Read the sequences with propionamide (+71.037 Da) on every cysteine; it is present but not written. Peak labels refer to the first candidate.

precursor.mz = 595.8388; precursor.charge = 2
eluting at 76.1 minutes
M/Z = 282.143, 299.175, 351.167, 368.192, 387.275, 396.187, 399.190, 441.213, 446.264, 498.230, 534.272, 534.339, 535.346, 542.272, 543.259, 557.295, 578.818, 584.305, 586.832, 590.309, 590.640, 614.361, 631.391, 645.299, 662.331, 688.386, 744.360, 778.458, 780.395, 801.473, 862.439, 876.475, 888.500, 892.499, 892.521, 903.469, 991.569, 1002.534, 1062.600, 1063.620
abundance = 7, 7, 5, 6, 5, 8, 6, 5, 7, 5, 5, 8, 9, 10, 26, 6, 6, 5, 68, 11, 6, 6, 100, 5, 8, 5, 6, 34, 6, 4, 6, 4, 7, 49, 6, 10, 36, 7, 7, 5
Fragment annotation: 282.143: b3-NH3; 299.175: b3; 387.275: y3; 396.187: b4-NH3; 534.339: y4; 542.272: b5-H2O; 543.259: b5-NH3; 586.832: prec-H2O^2; 614.361: y5-NH3; 631.391: y5; 778.458: y6; 892.499: y7; 991.569: y8; 1062.600: y9
Possible peptides:
  QAVNFPFLVR 99%
Molecular formula: C57H87N15O13 | Calculated mass: 1189.6608 Da | Share of listed intensity explained: 70% | Residues whose order the peaks leave open: L8-R10

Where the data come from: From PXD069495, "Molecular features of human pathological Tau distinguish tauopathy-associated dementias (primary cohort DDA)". The sample derives from Homo sapiens. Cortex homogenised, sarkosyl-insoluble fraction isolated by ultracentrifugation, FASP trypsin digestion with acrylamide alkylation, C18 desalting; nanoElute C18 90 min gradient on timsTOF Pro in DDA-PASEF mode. The sample: material: cerebral cortex; clinical group: chronic traumatic encephalopathy; extract: sarkosyl-insoluble fraction. The digestion used trypsin. Data were collected on timsTOF Pro.